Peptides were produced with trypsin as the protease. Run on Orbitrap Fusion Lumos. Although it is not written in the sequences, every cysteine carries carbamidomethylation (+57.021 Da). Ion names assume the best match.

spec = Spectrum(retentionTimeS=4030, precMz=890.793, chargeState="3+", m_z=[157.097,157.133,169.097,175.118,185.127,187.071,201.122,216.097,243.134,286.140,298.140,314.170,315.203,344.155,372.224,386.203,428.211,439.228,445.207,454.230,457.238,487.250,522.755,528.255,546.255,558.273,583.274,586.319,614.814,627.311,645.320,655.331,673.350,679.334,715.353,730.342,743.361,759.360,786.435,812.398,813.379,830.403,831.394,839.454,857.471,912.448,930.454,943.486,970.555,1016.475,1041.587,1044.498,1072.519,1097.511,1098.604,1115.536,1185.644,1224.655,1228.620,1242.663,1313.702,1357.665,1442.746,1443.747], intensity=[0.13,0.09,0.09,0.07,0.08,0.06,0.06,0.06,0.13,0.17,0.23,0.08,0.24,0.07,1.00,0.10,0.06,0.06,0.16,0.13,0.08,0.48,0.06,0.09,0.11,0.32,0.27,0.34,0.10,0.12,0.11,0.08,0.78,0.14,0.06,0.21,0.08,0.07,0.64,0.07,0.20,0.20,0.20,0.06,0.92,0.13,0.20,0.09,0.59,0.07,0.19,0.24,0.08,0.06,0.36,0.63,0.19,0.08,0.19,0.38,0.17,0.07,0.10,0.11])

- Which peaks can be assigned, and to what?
  315.203 is y3; 372.224 is y4; 487.250 is y5; 586.319 is y6; 673.350 is y7; 786.435 is y8; 857.471 is y9; 970.555 is y10; 1041.587 is y11; 1098.604 is y12; 1185.644 is y13; 1242.663 is y14; 1313.702 is y15; 1442.746 is y16; 157.097 is b2; 286.140 is b3; 454.230 is b5; 583.274 is b6; 730.342 is b7; 831.394 is b8; 930.454 is b9; 1044.498 is b10; 1115.536 is b11; 1228.620 is b12; 1357.665 is b13; 201.122 is y2-NH3; 839.454 is y9-H2O; 1224.655 is y14-H2O; 813.379 is b8-H2O; 912.448 is b9-H2O; 157.133 is internal-AL-CO; 169.097 is internal-PA; 185.127 is internal-AL; 187.071 is internal-GE; 216.097 is internal-AGS; 243.134 is internal-LE; 298.140 is internal-EPA; 314.170 is internal-ALE; 386.203 is internal-TVNA; 428.211 is internal-NALE; 445.207 is internal-PAEF; 546.255 is internal-PAEFT; 645.320 is internal-PAEFTV; 1443.747 is y16 13C

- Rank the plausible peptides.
  VGEPAEFTVNALEAGSGALALSVDGPAK (prob. 99%)

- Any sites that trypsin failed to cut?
  None.

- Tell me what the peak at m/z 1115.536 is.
  m/z 1115.536 represents b11, namely the first 11 residues (VGEPAEFTVNA), charge 1+.

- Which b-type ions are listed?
  b2, b3, b5, b6, b7, b8, b9, b10, b11, b12 and b13.